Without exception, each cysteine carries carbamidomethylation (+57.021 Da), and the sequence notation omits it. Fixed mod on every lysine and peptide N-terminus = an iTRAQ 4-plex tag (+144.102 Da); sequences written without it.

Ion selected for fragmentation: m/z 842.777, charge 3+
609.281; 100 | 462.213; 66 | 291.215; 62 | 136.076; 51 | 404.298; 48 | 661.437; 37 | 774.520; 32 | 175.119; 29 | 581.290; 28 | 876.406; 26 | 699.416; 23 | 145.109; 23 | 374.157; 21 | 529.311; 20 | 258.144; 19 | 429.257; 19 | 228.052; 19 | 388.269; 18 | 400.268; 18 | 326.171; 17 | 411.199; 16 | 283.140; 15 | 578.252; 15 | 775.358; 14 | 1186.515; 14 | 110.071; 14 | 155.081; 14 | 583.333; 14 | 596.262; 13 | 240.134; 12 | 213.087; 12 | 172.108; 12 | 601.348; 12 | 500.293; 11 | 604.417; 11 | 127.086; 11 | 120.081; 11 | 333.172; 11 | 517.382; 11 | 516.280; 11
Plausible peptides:
- GMEFPSTYEVGPGQQLGSILK | firm, 99%
Modifications: only the fixed ones | Formula: C108[13C]6H180N26[15N]2O34S | Explained intensity: 68% | Backbone bonds with an ion: 10 of 20 | Protein match: Malonyl-CoA-acyl carrier protein transacylase, mitochondrial (Mcat, Q8R3F5) | Location: 337-357 | Taxon: Mus musculus | Precursor neutral mass: 2525.309 Da | Stretches of unproven order: G1-M2, P5-E9, V10-Q15
Peak identities:
ion	m/z
imm(F)	120.081
int(GP-CO)	127.086
imm(Y)	136.076
tag ion	145.109
int(GP)	155.081
int(LGS-H2O)	240.134
int(LGS)	258.144
int(PGQ)	283.140
y(1)	291.215
b(2)	333.172
y(2)	404.298
int(PGQQ)	411.199
b(3)	462.213
y(3)	517.382
a(4)	581.290
y(4)	604.417
b(4)	609.281
y(5)	661.437
y(6)	774.520
b(6)-H2O	775.358
b(7)-H2O	876.406
b(9)	1186.515

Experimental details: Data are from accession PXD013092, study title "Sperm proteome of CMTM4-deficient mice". Sample organism: Mus musculus. Sample details: material: sperm; itraq mix: Cmtm4 knockout and wild type. The proteins had been digested by trypsin. Run on Q Exactive.